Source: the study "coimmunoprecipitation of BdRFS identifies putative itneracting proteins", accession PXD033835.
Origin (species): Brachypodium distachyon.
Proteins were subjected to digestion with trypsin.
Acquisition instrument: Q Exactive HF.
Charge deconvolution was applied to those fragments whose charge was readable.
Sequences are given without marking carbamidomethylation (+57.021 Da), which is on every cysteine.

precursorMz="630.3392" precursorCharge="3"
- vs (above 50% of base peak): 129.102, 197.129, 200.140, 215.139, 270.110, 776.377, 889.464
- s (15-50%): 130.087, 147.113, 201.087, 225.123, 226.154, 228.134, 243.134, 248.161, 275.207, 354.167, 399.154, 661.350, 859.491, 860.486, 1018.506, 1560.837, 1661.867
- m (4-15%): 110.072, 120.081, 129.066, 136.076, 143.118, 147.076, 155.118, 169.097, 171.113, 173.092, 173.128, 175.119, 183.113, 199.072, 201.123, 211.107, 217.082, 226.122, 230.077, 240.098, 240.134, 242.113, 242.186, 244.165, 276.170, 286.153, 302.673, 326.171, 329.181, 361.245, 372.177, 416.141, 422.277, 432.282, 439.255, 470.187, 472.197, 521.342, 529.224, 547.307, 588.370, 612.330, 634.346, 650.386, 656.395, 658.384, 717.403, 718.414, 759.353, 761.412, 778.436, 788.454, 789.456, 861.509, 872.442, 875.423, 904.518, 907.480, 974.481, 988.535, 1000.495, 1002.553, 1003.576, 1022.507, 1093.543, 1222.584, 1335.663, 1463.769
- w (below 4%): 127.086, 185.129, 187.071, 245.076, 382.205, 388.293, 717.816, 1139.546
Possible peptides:
1. NLTPKLEADEQEVFKK | near certain, 99%
Modifications: none | Theoretical neutral mass: 1887.9942 Da | Intensity explained: 32% | Source protein: TCTP domain-containing protein (LOC100832998, I1IJL0) | Position in protein: 97-112
Assignments: 120.08 imm. F; 129.10 y1-18; 130.09 y1-17; 147.11 y1; 200.14 a2; 211.11 b2-17; 228.13 b2; 275.21 y2; 329.18 b3; 422.28 y3; 521.34 y4; 650.39 y5; 761.41 y6-17; 778.44 y6; 889.46 y7-18; 907.48 y7; 1022.51 y8; 1093.54 y9; 1222.58 y10; 1335.66 y11; 1463.77 y12; 1560.84 y13; 1661.87 y14